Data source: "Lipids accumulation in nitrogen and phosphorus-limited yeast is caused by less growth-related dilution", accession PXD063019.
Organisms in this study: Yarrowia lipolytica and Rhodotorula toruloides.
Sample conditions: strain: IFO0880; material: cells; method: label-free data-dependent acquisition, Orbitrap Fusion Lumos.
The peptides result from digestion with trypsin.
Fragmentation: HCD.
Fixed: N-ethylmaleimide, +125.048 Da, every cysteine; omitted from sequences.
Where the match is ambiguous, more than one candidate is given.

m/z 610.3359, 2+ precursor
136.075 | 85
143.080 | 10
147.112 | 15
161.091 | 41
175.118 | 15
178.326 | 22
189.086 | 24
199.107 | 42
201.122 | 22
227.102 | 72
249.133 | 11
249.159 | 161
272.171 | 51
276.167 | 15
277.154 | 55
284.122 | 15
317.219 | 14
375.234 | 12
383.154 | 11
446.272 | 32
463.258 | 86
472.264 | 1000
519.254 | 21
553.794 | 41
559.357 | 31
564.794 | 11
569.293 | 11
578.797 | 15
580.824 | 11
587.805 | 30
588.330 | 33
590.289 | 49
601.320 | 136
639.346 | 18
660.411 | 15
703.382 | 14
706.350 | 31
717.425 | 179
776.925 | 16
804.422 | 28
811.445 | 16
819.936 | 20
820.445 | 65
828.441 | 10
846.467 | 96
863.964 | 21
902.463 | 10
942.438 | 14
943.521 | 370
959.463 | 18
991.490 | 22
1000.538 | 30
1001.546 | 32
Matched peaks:
  136.08 immonium Y
  175.12 y1
  199.11 int. PE-CO
  201.12 int. LS
  227.10 int. PE
  249.16 a2
  277.15 b2
  284.12 int. PEG
  375.23 y3
  446.27 y4
  463.26 y9-H2O++
  472.26 y9++
  553.79 y10++
  559.36 y5
  569.29 int. PEGTLA
  717.43 y7
  846.47 y8
  943.52 y9
Leading candidate: LYPEGTLALSR (very strong, 99%)
Calculated monoisotopic mass: 1218.6608 Da; Residues whose order the peaks leave open: G5-T6, L9-S10